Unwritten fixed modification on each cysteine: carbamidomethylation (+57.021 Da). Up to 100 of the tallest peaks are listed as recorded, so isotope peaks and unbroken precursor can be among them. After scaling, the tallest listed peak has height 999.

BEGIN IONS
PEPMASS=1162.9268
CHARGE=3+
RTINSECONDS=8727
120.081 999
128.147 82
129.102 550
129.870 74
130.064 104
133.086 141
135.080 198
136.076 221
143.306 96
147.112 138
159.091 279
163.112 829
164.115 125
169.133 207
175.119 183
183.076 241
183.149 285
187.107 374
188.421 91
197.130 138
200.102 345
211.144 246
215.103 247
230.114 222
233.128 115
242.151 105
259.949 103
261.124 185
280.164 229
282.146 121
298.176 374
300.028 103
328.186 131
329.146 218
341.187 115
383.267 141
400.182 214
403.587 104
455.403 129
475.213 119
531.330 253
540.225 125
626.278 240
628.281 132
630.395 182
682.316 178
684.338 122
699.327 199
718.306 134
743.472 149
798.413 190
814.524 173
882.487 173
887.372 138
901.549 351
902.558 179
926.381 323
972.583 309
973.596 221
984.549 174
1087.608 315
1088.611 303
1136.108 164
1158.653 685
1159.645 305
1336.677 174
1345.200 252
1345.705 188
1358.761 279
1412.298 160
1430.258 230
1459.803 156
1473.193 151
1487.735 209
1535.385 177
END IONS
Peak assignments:
175.12 y1
531.33 y5
630.40 y6
743.47 y7
814.52 y8
901.55 y9
972.58 y10
1087.61 y11
1158.65 y12
1358.76 y14
1459.80 y15
1345.20 y26++
1430.26 y28++
1487.74 y29++
200.10 b2
329.15 b3
400.18 b4
699.33 b7
798.41 b8
1336.68 y26-NH3++
183.08 b2-NH3
682.32 b7-NH3
230.11 internal-ASA
242.15 internal-VAA
136.08 imm(Y)
902.56 y9 isotope
1088.61 y11 isotope
1345.71 y26++ isotope
Assignment: AQEALDAVSTLEEGHAQ[Deamidated]YLTSLADASALVAALTR (0.80); or something else (0.20)
Precursor neutral mass: 3485.759 Da

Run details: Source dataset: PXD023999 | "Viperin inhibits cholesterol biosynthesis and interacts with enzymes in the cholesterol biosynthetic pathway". The biological material was derived from Homo sapiens. Sample conditions: strain: HEK293T; material: cells; genotype: 3x-FLAG empty vector; treatment: anti-FLAG pull-down; extract: anti-FLAG immunoprecipitation. The digestion used trypsin. The instrument in this experiment was Orbitrap Fusion; ions were fragmented by HCD.